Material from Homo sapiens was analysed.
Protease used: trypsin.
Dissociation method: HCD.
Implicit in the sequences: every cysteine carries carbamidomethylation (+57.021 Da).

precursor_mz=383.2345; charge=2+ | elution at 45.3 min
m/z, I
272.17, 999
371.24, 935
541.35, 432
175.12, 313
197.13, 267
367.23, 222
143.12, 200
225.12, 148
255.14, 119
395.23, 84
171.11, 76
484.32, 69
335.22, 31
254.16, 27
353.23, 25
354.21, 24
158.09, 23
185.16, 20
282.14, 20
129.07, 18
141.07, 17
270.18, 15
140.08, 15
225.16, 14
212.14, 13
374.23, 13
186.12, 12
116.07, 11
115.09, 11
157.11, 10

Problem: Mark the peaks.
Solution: 175.12 is y1, 272.17 is y2, 371.24 is y3, 484.32 is y4, 541.35 is y5, 225.12 is b2, 282.14 is b3, 395.23 is b4, 157.11 is y1-18, 158.09 is y1-17, 255.14 is y2-17, 353.23 is y3-18, 354.21 is y3-17, 197.13 is a2, 367.23 is a4, 374.23 is precursor-18(2+), 143.12 is internal LG-28, 171.11 is internal LG, 270.18 is internal GLV

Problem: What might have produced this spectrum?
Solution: [Gln->pyro-Glu]-QLGLVPR - confident

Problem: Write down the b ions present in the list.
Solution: b2, b3 and b4.

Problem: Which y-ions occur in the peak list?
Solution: y1, y2, y3, y4 and y5.